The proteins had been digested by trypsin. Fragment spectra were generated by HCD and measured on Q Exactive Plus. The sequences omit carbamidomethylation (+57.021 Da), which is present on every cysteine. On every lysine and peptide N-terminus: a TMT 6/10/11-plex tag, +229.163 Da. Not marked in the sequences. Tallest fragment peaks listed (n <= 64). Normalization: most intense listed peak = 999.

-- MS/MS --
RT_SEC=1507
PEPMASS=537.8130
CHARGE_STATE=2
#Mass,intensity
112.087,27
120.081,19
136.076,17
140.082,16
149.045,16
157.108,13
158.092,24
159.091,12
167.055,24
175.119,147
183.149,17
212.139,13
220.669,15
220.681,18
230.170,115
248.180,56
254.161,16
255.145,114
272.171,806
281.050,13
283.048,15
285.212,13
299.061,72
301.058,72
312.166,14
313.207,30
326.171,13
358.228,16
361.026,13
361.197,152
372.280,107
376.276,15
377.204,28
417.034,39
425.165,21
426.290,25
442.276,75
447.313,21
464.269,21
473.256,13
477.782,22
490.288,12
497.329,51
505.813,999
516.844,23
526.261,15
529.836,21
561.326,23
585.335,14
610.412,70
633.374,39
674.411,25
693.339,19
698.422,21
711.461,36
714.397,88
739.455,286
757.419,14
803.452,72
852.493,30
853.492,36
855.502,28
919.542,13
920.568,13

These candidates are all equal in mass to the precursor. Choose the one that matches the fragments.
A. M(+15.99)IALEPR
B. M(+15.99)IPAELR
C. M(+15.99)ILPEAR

The answer is A.

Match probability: 99%
Peak assignments: 175.119 y1; 272.171 y2; 585.335 y5; 698.422 y6; 377.204 b1; 490.288 b2; 561.326 b3; 674.411 b4; 803.452 b5; 157.108 y1-H2O; 158.092 y1-NH3; 254.161 y2-H2O; 255.145 y2-NH3; 426.290 b2-CH4SO; 497.329 b3-CH4SO; 610.412 b4-CH4SO; 739.455 b5-CH4SO; 505.813 precursor-CH4SO++; 112.087 imm R-NH3; 230.170 intact tag